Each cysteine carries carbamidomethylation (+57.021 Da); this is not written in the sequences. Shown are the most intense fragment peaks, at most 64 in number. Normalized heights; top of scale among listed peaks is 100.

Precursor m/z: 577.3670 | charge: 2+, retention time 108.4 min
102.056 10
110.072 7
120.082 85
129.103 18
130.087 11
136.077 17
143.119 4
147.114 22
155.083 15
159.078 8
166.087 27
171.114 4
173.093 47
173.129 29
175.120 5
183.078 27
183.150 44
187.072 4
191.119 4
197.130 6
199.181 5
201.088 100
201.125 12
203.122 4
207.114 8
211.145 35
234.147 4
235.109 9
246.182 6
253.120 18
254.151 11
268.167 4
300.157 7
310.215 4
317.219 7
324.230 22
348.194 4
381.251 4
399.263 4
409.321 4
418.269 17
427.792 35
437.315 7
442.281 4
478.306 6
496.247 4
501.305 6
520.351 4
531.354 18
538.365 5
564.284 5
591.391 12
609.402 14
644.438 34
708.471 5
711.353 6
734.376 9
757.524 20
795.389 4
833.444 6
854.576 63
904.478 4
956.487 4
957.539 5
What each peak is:
147.114 y1
246.182 y2
317.219 y3
418.269 y4
531.354 y5
644.438 y6
757.524 y7
854.576 y8
427.792 y8²⁺
201.088 b2
300.157 b3
129.103 y1-H2O
130.087 y1-NH3
183.078 b2-H2O
102.056 a1
173.093 a2
143.119 int(AV-CO)
171.114 int(AV)
183.150 int(PL-CO)
197.130 int(VP)
211.145 int(PL)
268.167 int(AVP)
310.215 int(VPL)
324.230 int(PLL)
381.251 int(AVPL)
399.263 int(LLTA)
437.315 int(PLLL)
538.365 int(PLLLT)
609.402 int(PLLLTA)
Plausible peptides:
1) EAVPLLLTAVK [0.99]
Mods: none | Mass error: +6.6 ppm | Intensity explained: 62% | Cleavages seen: 9 of 10 | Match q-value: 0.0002 | Protein match: Pyrimidine-specific carbamoyl phosphate synthase-aspartate carbamoyl transferase (URA2, A0A1D8PTD1) | Residues: 1739-1749 | Taxon: Candida albicans

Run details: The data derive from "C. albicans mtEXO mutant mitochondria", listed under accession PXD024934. The sample originates from Candida albicans. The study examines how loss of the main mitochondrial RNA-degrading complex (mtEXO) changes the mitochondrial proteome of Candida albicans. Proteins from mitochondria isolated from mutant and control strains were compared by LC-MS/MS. Conditions of this sample: material: isolated mitochondria; extract: FASP trypsin digest. Proteins were digested with trypsin. Data were collected with HCD fragmentation on LTQ Orbitrap Elite.